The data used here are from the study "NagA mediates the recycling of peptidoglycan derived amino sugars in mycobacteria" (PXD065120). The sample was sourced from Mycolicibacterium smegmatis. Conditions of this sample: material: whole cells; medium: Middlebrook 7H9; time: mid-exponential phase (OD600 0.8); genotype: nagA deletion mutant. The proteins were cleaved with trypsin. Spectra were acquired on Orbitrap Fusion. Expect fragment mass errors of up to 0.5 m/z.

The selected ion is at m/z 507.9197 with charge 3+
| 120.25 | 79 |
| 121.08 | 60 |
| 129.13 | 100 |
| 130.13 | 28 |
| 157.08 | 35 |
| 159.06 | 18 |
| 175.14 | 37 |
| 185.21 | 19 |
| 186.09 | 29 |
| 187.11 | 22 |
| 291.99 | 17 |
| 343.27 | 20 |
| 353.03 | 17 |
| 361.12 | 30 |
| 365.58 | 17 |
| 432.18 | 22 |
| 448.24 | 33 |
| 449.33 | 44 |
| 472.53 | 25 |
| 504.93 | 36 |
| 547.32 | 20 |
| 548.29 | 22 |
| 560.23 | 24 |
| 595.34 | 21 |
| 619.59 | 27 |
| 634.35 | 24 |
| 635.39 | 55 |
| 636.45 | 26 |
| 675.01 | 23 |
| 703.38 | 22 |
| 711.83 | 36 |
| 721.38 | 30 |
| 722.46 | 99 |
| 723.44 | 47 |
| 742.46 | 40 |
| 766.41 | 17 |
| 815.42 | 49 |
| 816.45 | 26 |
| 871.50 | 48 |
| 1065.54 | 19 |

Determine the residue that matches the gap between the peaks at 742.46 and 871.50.
The peaks are 129.04 apart, matching glutamate (E) with residue mass 129.04.

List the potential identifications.
VGQATGHEFYASVR
ID confidence: 99%

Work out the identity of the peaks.
175.14 = y1, 361.12 = y3, 432.18 = y4, 595.34 = y5, 742.46 = y6, 871.50 = y7, 504.93 = y8(2+), 1065.54 = y9, 619.59 = y11(2+), 711.83 = y13(2+), 157.08 = b2, 343.27 = y3-H2O, 634.35 = b7-NH3, 129.13 = a2, 120.25 = F immonium

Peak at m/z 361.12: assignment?
The identity of the m/z 361.12 peak is y3: the last 3 residues (SVR), charge 1+.

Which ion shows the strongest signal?
Assignment for m/z 129.13: a2, i.e. the first 2 residues (VG), charge 1+, minus CO.